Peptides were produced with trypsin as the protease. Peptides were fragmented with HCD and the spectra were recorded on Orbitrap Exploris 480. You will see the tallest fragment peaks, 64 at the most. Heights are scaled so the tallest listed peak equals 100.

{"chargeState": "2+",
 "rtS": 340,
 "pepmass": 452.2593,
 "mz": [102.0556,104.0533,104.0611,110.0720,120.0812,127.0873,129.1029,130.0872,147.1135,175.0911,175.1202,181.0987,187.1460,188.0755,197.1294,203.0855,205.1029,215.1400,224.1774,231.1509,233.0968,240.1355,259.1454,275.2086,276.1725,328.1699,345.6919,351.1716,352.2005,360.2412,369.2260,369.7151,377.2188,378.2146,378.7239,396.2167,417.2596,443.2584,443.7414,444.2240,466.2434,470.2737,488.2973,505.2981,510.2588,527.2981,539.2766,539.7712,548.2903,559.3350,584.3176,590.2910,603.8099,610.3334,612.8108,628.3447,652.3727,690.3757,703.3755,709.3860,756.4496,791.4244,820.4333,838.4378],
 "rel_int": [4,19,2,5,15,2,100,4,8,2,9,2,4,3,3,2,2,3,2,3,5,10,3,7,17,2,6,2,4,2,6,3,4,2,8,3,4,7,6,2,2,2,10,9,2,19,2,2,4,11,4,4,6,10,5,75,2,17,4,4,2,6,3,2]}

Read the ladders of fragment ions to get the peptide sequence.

For the precursor at m/z 452.2593 in charge state 2+, the neutral mass is 902.504 Da.

Reading from the C-terminal end, the y series starts at water plus a proton (19.018):
y1 175.1202: +156.1024 = R
y3 369.2260: +194.1058 = perhaps P + P
y4 470.2737: +101.0477 = T
y5 527.2981: +57.0244 = G
y6 628.3447: +101.0466 = T
The whole peptide (MH+) lies 275.17 above the last y ion, matching a gap that fits F + K (order open)

Start at 1.007 (a proton) and follow the b series from the N-terminus:
b2 276.1725: +275.1652 = a gap that fits F + K (order open)
b3 377.2188: +101.0463 = T

That gives <275.1652>TGT<194.1058>R; these steps do not settle the rest.

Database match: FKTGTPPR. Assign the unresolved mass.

275.1652 Da is FK, whose residues add up to 275.163.
194.1058 Da is PP, whose residues add up to 194.106.
Calculated mass 902.497 Da; observed 902.504 Da.

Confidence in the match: high, 99%
Peak identities: y1 at 175.1202, y3 at 369.2260, y4 at 470.2737, y5 at 527.2981, y6 at 628.3447, y7^2 at 378.7239, b2 at 276.1725, b3 at 377.2188, y3-NH3 at 352.2005, y6-H2O at 610.3334, y7-H2O^2 at 369.7151, b2-NH3 at 259.1454, p-H2O^2 at 443.2584, p-NH3^2 at 443.7414, imm. F at 120.0812